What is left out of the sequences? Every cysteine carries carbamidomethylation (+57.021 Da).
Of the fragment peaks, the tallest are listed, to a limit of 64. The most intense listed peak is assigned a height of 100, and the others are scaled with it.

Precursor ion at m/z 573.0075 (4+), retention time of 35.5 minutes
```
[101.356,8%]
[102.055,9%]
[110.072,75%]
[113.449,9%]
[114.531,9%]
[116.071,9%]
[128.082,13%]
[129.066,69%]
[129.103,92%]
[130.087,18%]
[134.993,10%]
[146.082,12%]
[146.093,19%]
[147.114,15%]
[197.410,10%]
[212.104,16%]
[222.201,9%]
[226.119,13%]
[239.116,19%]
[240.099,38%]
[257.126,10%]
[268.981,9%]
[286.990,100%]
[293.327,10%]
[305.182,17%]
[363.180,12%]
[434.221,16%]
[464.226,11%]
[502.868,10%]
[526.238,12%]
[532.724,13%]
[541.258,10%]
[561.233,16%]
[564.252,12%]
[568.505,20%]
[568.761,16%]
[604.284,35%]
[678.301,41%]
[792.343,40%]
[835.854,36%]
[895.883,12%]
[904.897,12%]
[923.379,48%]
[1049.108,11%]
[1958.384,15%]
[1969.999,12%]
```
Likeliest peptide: QQPQHSSSSN[+0.9840]GVKMENDESAK (confidence 90%)
Modified residues: deamidation on N10
Calculated mass: 2287.9975 Da
Error: +1.5 ppm
Cleavages seen: 9 of 20
Identified fragments:
- y1-18, 129.10
- H immonium, 110.07
- y8, 923.38
- y19^3, 678.30
- y7, 792.34
- b2-17, 240.10
- y16^2, 835.85
- y11^2, 604.28
- parent-18^4, 568.51
- b2-18, 239.12
- y1-17, 130.09
- y3, 305.18
- b11-18^2, 561.23
- parent-17^4, 568.76
- y4, 434.22
- y1, 147.11
- int(QP), 226.12
- b10-18^2, 532.72
- y9^2, 526.24
- y17-17^2, 895.88
- int(PQH), 363.18
- b4-18, 464.23
- b2, 257.13
- E immonium, 102.06

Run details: The sample material stems from Homo sapiens. The enzyme used for digestion was trypsin. For these spectra the fragmentation method was HCD.